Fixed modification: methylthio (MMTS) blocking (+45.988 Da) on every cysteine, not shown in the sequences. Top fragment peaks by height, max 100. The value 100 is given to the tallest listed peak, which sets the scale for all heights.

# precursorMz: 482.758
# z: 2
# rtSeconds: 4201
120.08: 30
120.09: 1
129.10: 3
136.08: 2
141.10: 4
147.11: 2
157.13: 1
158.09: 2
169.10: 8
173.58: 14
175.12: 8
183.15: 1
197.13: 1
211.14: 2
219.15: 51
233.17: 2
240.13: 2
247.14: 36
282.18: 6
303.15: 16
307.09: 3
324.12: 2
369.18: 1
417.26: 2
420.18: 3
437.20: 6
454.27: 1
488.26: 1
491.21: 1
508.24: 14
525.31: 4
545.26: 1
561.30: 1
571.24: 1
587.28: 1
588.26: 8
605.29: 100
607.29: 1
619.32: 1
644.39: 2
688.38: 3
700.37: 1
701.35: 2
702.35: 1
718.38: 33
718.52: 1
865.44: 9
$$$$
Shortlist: {"VFLPALCR": "99%"}
Mods: only the fixed ones; Formula: C44H73N11O9S2; Monoisotopic mass: 963.5034 Da; Intensity explained: 87%; Cleavages seen: 7 of 7; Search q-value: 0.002; From protein: Large ribosomal subunit protein eL8 (Rpl7a, P12970); Residues: 168-175; Neutral mass: 963.501 Da; Peptide ends: one end was not made by the enzyme; Order not shown by the fragments: none
Assignments: 120.08 -> immonium F, 141.10 -> int(PA-CO), 158.09 -> y1-NH3, 169.10 -> int(PA), 175.12 -> y1, 183.15 -> int(LP-CO), 211.14 -> int(LP), 219.15 -> a2, 247.14 -> b2, 282.18 -> int(LPA), 303.15 -> y5^2+, 307.09 -> y2-NH3, 324.12 -> y2, 420.18 -> y3-NH3, 437.20 -> y3, 491.21 -> y4-NH3, 508.24 -> y4, 588.26 -> y5-NH3, 605.29 -> y5, 701.35 -> y6-NH3, 718.38 -> y6, 865.44 -> y7

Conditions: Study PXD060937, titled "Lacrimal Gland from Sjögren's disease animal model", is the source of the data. Organism of origin: Mus musculus. Experimental condition: material: lacrimal gland; strain: BALB/c; health: healthy control; time: 38 weeks of age; extract: urea lysate, S-Trap tryptic digest. The protease used was trypsin. MS instrument: Orbitrap Fusion ETD | fragmentation: HCD.